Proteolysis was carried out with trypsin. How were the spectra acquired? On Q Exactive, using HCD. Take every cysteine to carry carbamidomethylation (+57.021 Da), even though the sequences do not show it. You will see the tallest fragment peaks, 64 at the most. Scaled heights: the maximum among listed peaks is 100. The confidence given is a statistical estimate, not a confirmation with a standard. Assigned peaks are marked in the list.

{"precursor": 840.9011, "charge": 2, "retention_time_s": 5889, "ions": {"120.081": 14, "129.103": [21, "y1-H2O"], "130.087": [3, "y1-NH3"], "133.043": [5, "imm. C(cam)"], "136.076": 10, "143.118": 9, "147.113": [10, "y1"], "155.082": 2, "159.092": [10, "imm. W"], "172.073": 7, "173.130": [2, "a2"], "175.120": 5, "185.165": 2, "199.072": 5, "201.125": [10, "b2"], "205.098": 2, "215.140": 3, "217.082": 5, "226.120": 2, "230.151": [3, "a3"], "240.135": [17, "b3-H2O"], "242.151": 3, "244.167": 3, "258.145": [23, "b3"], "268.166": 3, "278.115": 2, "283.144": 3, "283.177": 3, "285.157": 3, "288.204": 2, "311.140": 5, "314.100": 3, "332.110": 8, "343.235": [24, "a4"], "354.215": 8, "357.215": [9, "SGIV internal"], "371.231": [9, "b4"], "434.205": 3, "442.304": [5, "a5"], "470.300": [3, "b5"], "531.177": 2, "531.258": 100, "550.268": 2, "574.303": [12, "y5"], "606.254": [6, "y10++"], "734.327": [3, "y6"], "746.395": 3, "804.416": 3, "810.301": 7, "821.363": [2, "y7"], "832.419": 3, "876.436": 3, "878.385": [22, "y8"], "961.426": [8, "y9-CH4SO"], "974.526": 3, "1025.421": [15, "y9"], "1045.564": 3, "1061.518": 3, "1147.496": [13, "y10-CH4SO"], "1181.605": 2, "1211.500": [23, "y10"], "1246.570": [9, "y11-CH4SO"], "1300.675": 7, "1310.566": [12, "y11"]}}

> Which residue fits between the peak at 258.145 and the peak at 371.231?
Taking the difference yields 113.086, in agreement with leucine or isoleucine (L/I), residue mass 113.084.

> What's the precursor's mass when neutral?
That works out to 1679.788 Da: (m/z − 1.00728) × 2.

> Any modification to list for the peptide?
Yes. Mods: oxidation on M7.

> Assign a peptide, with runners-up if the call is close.
LSGIVWM[+15.9949]GSCPSGWK
Conf.: high, 99%

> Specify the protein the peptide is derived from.
N.vectensis toxin 1 5 (v1g113166, P0CH46), residues 56 to 70 (other genes whose proteins hold it: 4).

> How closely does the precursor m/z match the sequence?
Calculation gives m/z 840.8973, hence an error of +4.6 ppm.

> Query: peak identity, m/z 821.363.
The peak at m/z 821.363 is the ion y7, which here means the last 7 residues (SCPSGWK), charge 1+.

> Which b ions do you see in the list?
b2, b3, b4 and b5.